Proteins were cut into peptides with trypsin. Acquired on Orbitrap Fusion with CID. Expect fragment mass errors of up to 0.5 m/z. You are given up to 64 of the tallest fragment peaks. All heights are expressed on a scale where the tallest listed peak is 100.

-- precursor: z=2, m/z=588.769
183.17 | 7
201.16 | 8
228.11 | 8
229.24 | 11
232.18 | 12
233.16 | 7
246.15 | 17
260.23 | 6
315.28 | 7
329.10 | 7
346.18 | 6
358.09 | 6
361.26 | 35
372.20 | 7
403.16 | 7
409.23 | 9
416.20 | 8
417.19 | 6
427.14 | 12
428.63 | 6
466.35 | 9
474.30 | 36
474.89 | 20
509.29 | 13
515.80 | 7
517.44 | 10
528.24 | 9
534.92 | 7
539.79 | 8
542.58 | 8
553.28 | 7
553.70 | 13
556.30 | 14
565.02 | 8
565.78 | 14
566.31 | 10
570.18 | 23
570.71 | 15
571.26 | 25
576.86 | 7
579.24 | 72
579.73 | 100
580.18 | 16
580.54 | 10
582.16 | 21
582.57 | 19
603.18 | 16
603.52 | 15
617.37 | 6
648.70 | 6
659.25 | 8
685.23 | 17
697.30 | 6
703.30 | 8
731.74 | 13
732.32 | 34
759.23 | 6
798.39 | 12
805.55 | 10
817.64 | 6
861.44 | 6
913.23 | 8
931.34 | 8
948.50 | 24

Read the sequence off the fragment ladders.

For the precursor at m/z 588.769 in charge state 2+, the neutral mass is 1175.523 Da.

Take water plus a proton (19.018) as the start and read the y series from the C-terminus:
y2 246.15: +227.13 = maybe A + R, or K/Q + V, or L/I + N; order not shown
y3 361.26: +115.11 = D
y4 474.30: +113.04 = L/I
y5 603.18: +128.88 = E
y6 732.32: +129.14 = E
y7 861.44: +129.12 = E
y8 948.50: +87.06 = S
What remains between the final y ion and the whole peptide (MH+)? 228.03 = maybe D + L/I, or E + V, or M + P, or N + N; order not shown

b ions read from the N-terminal end; the starting point is a proton (1.007):
b2 229.24: +228.23 = maybe D + L/I, or E + V, or M + P, or N + N; order not shown
b(n) 703.30: +474.06 = a gap, left open

These singly charged ions give only part of the sequence: [gap 228.23]SEEELD[gap 227.13]. Mass does not tell L from I, so L stands for either.

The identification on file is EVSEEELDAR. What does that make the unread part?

228.23 Da is EV, whose residues add up to 228.111.
227.13 Da is AR, whose residues add up to 227.138.
Calculated mass 1175.531 Da; observed 1175.523 Da.

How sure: very strong
Matched peaks: 246.15 y2, 361.26 y3, 474.30 y4, 603.18 y5, 732.32 y6, 861.44 y7, 948.50 y8, 474.89 y8++, 229.24 b2, 703.30 b6, 228.11 y2-H2O, 427.14 b4-H2O, 556.30 b5-H2O, 685.23 b6-H2O, 798.39 b7-H2O, 201.16 a2, 579.73 p-H2O++